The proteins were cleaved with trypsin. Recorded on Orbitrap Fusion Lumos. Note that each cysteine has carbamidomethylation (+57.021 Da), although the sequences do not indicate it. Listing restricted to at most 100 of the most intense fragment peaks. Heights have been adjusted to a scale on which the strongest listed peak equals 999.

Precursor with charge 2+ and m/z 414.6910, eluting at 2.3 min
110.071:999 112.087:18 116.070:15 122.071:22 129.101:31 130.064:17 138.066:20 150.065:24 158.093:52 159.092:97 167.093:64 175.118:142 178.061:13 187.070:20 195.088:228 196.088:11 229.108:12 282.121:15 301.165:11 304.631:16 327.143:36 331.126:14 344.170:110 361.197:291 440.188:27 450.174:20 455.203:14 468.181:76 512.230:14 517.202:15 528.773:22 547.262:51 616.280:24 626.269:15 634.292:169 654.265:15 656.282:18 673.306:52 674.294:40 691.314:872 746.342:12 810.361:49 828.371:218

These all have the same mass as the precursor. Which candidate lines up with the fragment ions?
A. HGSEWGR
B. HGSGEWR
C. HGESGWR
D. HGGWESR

The answer is B. The counts of b and y ions that match are 7 for A, 9 for B, 7 for C and 5 for D.

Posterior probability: 99%
Fragment annotation: 175.12 y1, 361.20 y2, 547.26 y4, 634.29 y5, 691.31 y6, 195.09 b2, 282.12 b3, 468.18 b5, 654.27 b6, 158.09 y1-NH3, 344.17 y2-NH3, 616.28 y5-H2O, 673.31 y6-H2O, 674.29 y6-NH3, 450.17 b5-H2O, 167.09 a2, 440.19 a5, 626.27 a6, 828.37 parent, 187.07 int(GE), 331.13 int(GSGE), 110.07 immonium H, 112.09 immonium R-NH3, 159.09 immonium W, 196.09 b2 M+1